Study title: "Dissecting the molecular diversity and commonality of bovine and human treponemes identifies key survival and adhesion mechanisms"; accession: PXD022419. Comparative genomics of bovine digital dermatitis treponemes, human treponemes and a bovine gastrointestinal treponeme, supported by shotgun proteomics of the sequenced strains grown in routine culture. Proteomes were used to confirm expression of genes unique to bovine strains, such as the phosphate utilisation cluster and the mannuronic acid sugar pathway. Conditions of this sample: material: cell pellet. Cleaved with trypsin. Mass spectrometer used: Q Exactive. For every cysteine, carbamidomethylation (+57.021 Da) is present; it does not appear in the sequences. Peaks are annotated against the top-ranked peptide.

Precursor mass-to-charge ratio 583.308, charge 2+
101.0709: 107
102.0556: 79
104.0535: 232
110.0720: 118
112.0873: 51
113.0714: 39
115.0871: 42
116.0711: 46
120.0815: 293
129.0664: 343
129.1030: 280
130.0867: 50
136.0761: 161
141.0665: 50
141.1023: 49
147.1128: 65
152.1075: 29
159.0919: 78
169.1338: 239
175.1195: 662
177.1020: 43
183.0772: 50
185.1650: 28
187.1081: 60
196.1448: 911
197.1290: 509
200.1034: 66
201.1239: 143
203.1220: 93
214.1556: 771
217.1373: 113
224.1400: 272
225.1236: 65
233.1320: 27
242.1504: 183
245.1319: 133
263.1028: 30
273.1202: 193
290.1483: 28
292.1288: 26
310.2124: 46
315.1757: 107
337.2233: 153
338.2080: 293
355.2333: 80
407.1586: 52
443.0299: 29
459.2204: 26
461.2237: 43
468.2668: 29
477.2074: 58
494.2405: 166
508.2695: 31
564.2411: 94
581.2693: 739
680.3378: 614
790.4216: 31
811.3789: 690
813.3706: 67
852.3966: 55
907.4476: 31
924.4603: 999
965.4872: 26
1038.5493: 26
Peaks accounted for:
ion	m/z
y1+	175.1195
y2+	290.1483
y4+	494.2405
y5+	581.2693
y6+	680.3378
y7+	811.3789
y8+	924.4603
b2+	242.1504
b3+	355.2333
y2-NH3+	273.1202
y4-NH3+	477.2074
y5-NH3+	564.2411
b2-H2O+	224.1400
b2-NH3+	225.1236
b3-H2O+	337.2233
b3-NH3+	338.2080
b4-H2O+	468.2668
a1+	101.0709
a2+	214.1556
internal VS	187.1081
internal LM-CO	217.1373
internal LM	245.1319
internal FD	263.1028
internal SGF	292.1288
internal SGFD	407.1586
imm. M	104.0535
imm. R-NH3	112.0873
imm. F	120.0815
Top candidate: QILMVSGFDR - 0.99
Modified residues: none
Elemental formula: C51H84N14O15S
Theoretical neutral mass: 1164.5961 Da
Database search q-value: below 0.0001
Observed mass: 1164.601 Da
Order not fixed by the main ion series: Q1-I2, G7-F8